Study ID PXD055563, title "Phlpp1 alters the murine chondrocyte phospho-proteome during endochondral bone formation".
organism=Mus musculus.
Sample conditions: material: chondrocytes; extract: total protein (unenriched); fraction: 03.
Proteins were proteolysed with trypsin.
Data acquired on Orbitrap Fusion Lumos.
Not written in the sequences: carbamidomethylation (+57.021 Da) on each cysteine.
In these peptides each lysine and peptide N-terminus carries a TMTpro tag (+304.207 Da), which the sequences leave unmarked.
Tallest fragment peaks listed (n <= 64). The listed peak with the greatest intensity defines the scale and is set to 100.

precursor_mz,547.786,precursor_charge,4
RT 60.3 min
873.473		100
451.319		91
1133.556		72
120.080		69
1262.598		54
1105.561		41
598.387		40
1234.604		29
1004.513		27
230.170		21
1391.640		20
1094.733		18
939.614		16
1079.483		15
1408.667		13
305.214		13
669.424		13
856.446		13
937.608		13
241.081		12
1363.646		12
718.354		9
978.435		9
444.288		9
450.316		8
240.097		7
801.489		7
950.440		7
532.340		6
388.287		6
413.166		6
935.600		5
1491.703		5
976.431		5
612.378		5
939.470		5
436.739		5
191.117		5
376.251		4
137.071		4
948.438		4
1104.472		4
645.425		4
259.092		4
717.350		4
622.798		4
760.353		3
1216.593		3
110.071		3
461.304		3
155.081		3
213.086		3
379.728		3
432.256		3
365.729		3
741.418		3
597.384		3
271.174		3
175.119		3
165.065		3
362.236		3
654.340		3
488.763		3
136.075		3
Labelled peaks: Imm-F = 120.080; internal EE-H2O = 241.081; internal EE = 259.092; b2-NH3++ = 271.174; whole tag = 305.214; b4++ = 379.728; internal PAED = 413.166; y1 = 451.319; y2 = 598.387; b3-NH3 = 612.378; b8-H2O++ = 622.798; y3 = 669.424; b4-NH3 = 741.418; b10++ = 760.353; b5-NH3 = 856.446; b5 = 873.473; b6 = 1004.513; a7 = 1105.561; b7 = 1133.556; a8 = 1234.604; b8 = 1262.598; a9 = 1363.646; b9 = 1391.640
Sequences that fit:
1. RPAEDMEEEQAFK, 0.99
Monoisotopic mass: 2187.1127 Da
Cleavages seen: 9 of 12
Neutral mass: 2187.115 Da
Residues whose order the peaks leave open: R1-E4